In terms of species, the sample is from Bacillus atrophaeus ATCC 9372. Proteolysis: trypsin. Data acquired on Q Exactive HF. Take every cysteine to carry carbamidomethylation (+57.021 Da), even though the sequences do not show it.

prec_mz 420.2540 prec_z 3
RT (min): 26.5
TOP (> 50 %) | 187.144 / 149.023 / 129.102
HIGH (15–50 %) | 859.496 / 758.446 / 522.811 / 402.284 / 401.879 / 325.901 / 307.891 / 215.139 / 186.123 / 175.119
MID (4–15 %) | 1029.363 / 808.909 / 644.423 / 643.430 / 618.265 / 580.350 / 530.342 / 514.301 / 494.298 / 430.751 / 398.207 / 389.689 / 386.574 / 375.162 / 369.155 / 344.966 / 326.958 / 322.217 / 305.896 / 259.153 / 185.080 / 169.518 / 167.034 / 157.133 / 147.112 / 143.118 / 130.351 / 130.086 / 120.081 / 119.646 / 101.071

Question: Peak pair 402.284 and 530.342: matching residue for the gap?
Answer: Gap 128.058: glutamine (Q), residue mass 128.059.

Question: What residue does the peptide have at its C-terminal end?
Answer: R = arginine.

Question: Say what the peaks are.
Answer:
- y1 +R, 175.119
- y3 +VK, 402.284
- y4 +Q, 530.342
- y5 +L, 643.430
- y5 2+, 322.217
- y6 +D, 758.446
- y7 +T, 859.496
- y8 2+ +K, 494.298
- y9 2+ +G, 522.811
- y10 3+ +L, 386.574
- b2 +TL, 215.139
- y9-NH3 2+, 514.301
- a2, 187.144
- immonium Q, 101.071

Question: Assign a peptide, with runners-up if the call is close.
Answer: TLGKTDLQVKR 99%